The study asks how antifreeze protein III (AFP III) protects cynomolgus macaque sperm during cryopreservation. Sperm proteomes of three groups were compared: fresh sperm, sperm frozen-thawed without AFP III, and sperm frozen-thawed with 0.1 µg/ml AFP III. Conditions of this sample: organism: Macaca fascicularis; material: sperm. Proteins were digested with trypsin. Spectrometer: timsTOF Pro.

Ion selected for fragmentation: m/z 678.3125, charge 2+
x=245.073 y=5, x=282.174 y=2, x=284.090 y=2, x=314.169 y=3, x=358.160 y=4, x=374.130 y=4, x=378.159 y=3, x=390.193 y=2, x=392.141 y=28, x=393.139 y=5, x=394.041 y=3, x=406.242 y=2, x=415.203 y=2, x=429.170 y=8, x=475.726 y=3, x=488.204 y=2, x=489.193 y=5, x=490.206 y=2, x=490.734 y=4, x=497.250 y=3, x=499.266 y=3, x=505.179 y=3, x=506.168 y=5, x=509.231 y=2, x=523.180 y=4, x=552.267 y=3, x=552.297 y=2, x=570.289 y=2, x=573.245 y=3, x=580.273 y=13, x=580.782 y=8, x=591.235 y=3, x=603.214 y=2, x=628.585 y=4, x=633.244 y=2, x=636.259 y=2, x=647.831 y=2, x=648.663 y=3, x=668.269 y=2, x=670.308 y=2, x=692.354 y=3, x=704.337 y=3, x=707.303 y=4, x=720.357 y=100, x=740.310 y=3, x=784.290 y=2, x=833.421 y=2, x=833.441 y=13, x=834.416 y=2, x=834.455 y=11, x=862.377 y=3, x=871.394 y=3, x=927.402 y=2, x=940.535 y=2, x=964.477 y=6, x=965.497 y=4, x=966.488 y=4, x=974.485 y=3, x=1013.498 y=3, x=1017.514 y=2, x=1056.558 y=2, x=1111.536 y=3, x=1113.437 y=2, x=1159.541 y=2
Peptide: EDFMLPAYVDR
Conf.: leaning
Neutral mass: 1354.610 Da
Peak assignments: 552.267 y4, 720.357 y6, 833.441 y7, 964.477 y8, 1111.536 y9, 245.073 b2, 392.141 b3, 523.180 b4, 636.259 b5, 374.130 b3-18, 378.159 internal YVD